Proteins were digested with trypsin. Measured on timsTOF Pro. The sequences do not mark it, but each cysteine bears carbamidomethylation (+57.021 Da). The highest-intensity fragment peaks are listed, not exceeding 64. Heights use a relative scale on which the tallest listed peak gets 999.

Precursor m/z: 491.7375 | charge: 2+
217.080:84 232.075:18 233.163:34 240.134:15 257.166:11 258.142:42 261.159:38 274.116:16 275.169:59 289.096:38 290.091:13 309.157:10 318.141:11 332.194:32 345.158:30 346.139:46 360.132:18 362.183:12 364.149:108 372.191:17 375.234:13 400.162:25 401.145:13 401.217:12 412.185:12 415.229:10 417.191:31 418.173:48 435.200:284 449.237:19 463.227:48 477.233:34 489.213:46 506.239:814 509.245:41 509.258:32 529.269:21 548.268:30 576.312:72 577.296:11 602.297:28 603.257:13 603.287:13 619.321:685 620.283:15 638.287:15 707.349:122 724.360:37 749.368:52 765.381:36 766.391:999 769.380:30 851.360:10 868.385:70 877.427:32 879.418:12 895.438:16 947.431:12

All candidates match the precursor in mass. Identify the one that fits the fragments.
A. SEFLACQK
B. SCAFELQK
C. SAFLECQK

It is A, SEFLACQK. Count of matched b and y ions: 10 for A, 2 for B and 4 for C.

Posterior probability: 99%
Interpreted peaks:
m/z 766.391: y6
m/z 506.239: y4
m/z 619.321: y5
m/z 435.200: y3
m/z 364.149: b3
m/z 217.080: b2
m/z 275.169: y2
m/z 749.368: y6-NH3
m/z 418.173: y3-NH3
m/z 346.139: b3-H2O
m/z 489.213: y4-NH3
m/z 258.142: y2-NH3
m/z 261.159: internal FL
m/z 289.096: internal CQ
m/z 477.233: b4
m/z 233.163: internal FL-CO
m/z 877.427: y7-H2O
m/z 332.194: internal FLA
m/z 417.191: y3-H2O
m/z 345.158: internal LAC
m/z 548.268: b5
m/z 602.297: y5-NH3
m/z 449.237: a4
m/z 360.132: internal ACQ
m/z 232.075: internal AC
m/z 895.438: y7